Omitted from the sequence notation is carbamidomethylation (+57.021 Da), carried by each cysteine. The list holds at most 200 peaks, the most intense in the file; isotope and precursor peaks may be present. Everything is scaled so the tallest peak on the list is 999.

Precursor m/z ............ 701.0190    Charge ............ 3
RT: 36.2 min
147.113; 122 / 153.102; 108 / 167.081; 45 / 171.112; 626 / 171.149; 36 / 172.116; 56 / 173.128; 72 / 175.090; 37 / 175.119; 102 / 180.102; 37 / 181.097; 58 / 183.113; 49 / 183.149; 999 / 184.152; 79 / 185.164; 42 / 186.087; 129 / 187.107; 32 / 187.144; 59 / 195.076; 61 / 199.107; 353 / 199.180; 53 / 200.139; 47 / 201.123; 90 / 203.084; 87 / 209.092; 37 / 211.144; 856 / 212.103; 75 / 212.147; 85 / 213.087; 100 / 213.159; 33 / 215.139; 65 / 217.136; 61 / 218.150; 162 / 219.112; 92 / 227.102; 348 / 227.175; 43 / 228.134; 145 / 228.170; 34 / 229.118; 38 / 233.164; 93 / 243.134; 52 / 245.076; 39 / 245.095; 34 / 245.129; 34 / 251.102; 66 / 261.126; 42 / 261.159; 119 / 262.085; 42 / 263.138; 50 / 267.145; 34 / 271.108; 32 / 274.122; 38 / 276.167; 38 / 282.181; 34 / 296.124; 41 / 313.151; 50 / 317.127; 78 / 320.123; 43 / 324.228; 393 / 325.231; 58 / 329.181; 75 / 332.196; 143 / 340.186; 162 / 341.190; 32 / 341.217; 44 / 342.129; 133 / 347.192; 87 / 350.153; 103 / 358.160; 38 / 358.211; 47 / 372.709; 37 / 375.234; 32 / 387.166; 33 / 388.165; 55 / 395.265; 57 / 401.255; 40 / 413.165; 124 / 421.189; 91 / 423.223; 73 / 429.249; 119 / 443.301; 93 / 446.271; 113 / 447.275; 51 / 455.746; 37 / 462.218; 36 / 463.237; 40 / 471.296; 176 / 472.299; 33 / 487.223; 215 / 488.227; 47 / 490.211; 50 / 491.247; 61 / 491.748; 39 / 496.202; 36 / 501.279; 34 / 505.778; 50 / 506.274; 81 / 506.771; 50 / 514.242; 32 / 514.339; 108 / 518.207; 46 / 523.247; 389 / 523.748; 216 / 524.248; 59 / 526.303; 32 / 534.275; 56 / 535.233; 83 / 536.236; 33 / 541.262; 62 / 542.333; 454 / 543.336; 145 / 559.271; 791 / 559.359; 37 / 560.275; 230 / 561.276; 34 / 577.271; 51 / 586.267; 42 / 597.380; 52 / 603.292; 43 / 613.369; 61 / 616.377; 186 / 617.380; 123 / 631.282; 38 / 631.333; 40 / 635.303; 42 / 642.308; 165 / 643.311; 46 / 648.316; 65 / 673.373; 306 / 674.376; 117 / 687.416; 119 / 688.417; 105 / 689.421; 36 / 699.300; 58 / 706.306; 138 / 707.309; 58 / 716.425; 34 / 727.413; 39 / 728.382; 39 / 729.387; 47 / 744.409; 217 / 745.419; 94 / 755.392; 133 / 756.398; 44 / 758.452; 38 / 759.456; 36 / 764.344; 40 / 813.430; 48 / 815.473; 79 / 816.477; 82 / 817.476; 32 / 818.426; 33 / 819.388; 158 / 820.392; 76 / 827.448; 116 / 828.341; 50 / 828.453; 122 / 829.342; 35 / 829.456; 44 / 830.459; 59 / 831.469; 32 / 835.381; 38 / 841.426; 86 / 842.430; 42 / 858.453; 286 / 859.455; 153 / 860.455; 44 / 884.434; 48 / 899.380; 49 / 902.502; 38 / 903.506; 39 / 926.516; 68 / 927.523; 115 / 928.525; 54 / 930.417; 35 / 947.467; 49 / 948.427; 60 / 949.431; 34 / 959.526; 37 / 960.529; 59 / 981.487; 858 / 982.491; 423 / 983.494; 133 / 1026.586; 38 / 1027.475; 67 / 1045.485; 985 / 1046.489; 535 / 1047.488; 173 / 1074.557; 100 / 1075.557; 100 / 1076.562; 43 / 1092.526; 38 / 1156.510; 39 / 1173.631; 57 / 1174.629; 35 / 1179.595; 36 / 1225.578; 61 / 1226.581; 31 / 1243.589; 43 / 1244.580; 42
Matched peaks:
- y1, 147.113
- y2, 218.150
- y3, 347.192
- y4, 462.218
- y5, 559.271
- y6, 706.306
- y7, 819.388
- y8, 948.427
- y9, 1045.485
- y9^2, 523.247
- y11, 1243.589
- b2, 211.144
- b3, 324.228
- b4, 471.296
- b5, 542.333
- b6, 673.373
- b7, 744.409
- b8, 858.453
- y2-H2O, 200.139
- y2-NH3, 201.123
- y3-H2O, 329.181
- y5-H2O, 541.262
- y6-CH4SO, 642.308
- y7-CH4SO, 755.392
- y8-CH4SO, 884.434
- y8-H2O, 930.417
- y9-CH4SO, 981.487
- y9-H2O, 1027.475
- y9-CH4SO^2, 491.247
- y9-H2O^2, 514.242
- y11-CH4SO, 1179.595
- y11-H2O, 1225.578
- b8-NH3, 841.426
- a2, 183.149
- a4, 443.301
- a5, 514.339
- a8, 830.459
- internal PT-CO, 171.112
- internal AM-CO, 175.090
- internal PT-H2O, 181.097
- internal AN, 186.087
- internal PT, 199.107
- internal II-CO, 199.180
- internal AM, 203.084
- internal PE-H2O, 209.092
- internal NP, 212.103
- internal PD, 213.087
- internal EI-CO, 215.139
- internal FA, 219.112
- internal PE, 227.102
- internal II, 227.175
- internal IF-CO, 233.164
- internal EI, 243.134
- internal DE, 245.076
- internal M[Oxidation]P, 245.095
- internal IM[Oxidation], 261.126
- internal IF, 261.159
- internal AMA, 274.122
- internal NPT, 313.151
- internal MAN, 317.127
- internal IFA, 332.196
- internal PEI, 340.186
- internal PDE, 342.129
- internal FAM, 350.153
- internal AMAN, 388.165
- internal PDEA, 413.165
- internal FAMA, 421.189
- internal IFAM, 463.237
- internal PEIM[Oxidation], 487.223
- internal PEIM[Oxidation]PD, 699.300
- internal PT-CO M+1, 172.116
- a2 M+1, 184.152
- b2 M+1, 212.147
- b3 M+1, 325.231
- internal PEI M+1, 341.190
- b4 M+1, 472.299
- internal PEIM[Oxidation] M+1, 488.227
- y9-CH4SO^2 M+1, 491.748
- y9^2 M+1, 523.748
- y9^2 M+2, 524.248
- b5 M+1, 543.336
- y5 M+1, 560.275
- y5 M+2, 561.276
- y6-CH4SO M+1, 643.311
- b6 M+1, 674.376
- y6 M+1, 707.309
- b7 M+1, 745.419
- y7-CH4SO M+1, 756.398
- y7 M+1, 820.392
- a8 M+1, 831.469
- b8-NH3 M+1, 842.430
- b8 M+1, 859.455
- b8 M+2, 860.455
- y8 M+1, 949.431
- y9-CH4SO M+1, 982.491
- y9-CH4SO M+2, 983.494
- y9 M+1, 1046.489
- y9 M+2, 1047.488
- y11-H2O M+1, 1226.581
Peptide call: PIIFAMANPTPEIM[Oxidation]PDEAK - 0.99
Theoretical neutral mass: 2100.0272 Da
Error: +3.8 ppm
Intensity explained: 74%
Backbone bonds with an ion: 16 of 18
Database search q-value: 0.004
Protein: Malic protein NAD-binding protein (Cthe_0344, A3DCA3)
Position in protein: 278-296
Taxon: Acetivibrio thermocellus
Measured neutral mass: 2100.035 Da

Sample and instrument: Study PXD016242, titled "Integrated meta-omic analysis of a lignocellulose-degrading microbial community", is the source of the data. Recorded for this sample: organism: SEM1b microbial consortium (Ruminiclostridium thermocellum, Coprothermobacter proteolyticus, Methanothermobacter thermautotrophicus and others); material: cells from culture; medium: spruce cellulose medium; time: 18 h. Peptides were produced with trypsin as the protease. Instrument: Q Exactive, HCD.